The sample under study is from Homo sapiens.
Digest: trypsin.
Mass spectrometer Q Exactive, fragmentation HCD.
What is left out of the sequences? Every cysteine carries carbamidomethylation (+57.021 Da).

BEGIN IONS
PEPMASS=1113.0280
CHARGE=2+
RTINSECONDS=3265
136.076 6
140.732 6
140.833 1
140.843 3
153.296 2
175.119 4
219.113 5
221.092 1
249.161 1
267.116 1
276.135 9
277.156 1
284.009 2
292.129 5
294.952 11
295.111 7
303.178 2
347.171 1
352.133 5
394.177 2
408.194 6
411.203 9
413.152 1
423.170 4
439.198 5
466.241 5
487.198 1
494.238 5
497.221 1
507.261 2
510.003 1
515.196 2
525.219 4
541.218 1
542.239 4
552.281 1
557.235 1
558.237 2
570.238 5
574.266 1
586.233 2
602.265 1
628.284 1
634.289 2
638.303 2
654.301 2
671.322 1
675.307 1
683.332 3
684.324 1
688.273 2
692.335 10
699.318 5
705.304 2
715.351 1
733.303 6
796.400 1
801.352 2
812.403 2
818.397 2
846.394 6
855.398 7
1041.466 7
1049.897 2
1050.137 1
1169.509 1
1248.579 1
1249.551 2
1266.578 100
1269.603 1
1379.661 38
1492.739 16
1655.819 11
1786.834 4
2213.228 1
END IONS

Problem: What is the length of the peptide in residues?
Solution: Its length is 18 residues.

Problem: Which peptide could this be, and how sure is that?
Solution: FAGYMYILPQGEYPEYQR, high

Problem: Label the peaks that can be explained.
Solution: y(1) = 175.119; y(2) = 303.178; y(3) = 466.241; y(5) = 692.335; y(6) = 855.398; y(8) = 1041.466; y(10) = 1266.578; y(11) = 1379.661; y(12) = 1492.739; y(13) = 1655.819; b(2) = 219.113; b(3) = 276.135; b(4) = 439.198; b(5) = 570.238; b(6) = 733.303; b(7) = 846.394; y(5)-NH3 = 675.307; y(10)-NH3 = 1249.551; a(4) = 411.203; a(6) = 705.304; a(7) = 818.397; int(GY) = 221.092; int(YI-CO) = 249.161; int(YM-CO) = 267.116; int(YI) = 277.156; int(YQ) = 292.129; int(YM) = 295.111; int(GYM) = 352.133; int(MYI) = 408.194; int(AGYM) = 423.170; int(GYMY) = 515.196; Y immonium = 136.076

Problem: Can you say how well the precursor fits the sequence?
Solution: The error is +5.2 ppm, given a calculated m/z of 1113.0222.

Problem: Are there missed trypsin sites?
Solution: The peptide contains none.